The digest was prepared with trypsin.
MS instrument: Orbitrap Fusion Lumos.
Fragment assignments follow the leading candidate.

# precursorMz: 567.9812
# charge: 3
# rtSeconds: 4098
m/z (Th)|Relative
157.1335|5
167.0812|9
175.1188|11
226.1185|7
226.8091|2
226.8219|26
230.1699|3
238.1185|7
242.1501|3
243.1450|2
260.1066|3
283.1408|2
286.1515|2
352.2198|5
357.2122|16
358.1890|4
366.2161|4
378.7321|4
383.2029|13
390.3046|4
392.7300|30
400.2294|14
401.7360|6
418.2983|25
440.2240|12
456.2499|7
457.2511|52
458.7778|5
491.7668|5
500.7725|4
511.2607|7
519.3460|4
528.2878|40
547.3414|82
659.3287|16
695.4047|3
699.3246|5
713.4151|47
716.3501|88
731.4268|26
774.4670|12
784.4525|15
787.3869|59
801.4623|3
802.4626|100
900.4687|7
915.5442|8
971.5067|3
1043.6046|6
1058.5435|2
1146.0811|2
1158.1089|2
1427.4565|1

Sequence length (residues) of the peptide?
14 amino acid residues.

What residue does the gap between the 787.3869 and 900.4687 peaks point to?
It works out to 113.0818, which fits leucine or isoleucine (L/I) (residue mass 113.0841).

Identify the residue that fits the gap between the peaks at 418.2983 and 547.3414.
Difference 129.0431, in line with glutamate (E) (residue mass 129.0426).

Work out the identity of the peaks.
- y(1), 175.1188
- y(3), 400.2294
- y(4), 457.2511
- y(5), 528.2878
- y(6), 659.3287
- y(7), 716.3501
- y(8), 787.3869
- y(9), 900.4687
- y(10), 971.5067
- y(11), 1058.5435
- b(1), 418.2983
- b(2), 547.3414
- b(4), 731.4268
- b(5), 802.4626
- b(6), 915.5442
- b(8), 1043.6046
- y(2)-17, 286.1515
- y(3)-17, 383.2029
- y(4)-17, 440.2240
- y(5)-17, 511.2607
- y(7)-17, 699.3246
- b(4)-18, 713.4151
- b(5)-18, 784.4525
- a(1), 390.3046
- a(2), 519.3460
- a(5), 774.4670
- int. PQ, 226.1185
- int. LAG, 242.1501
- int. AGM, 260.1066
- int. GPQ, 283.1408

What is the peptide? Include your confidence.
(tmtpro)-LEPSALAGMAGPQR
Posterior probability: 99%

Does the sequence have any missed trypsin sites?
It has none.

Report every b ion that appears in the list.
b1, b2, b4, b5, b6 and b8.

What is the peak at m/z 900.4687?
m/z 900.4687 is identified as y(9), representing the last 9 residues (LAGMAGPQR), charge 1+.

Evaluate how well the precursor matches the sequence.
We calculate m/z 567.9808, so the error is +0.8 ppm.